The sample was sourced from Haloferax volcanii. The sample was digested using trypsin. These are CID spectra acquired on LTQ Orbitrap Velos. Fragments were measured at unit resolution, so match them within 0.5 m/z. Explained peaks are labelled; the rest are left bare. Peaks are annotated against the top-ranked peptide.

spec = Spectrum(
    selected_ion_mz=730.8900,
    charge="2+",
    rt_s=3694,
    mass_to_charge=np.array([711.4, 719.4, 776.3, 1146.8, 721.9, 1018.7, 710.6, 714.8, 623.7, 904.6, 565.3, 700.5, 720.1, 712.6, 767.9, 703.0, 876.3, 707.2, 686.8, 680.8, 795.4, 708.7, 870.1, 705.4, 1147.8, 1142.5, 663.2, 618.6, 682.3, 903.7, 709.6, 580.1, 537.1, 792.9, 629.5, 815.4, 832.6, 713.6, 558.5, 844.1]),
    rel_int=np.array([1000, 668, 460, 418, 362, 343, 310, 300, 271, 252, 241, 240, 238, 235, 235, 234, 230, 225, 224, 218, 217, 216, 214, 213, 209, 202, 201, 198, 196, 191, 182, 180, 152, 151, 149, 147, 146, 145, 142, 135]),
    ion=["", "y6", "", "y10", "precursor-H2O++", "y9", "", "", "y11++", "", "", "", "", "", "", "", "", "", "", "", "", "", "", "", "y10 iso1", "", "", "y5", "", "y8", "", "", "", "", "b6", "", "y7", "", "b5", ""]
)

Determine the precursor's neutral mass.
The expression (m/z − 1.00728) × 2 evaluates to 1459.765 Da.

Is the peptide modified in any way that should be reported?
No.

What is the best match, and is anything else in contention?
#1 TNVQDALTSIKDR (0.99)

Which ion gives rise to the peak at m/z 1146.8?
Assignment for m/z 1146.8: y10, i.e. the last 10 residues (QDALTSIKDR), charge 1+.

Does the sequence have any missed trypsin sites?
1 skipped, after K11.

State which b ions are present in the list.
b5 and b6.

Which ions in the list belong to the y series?
y5, y6, y7, y8, y9, y10 and y11.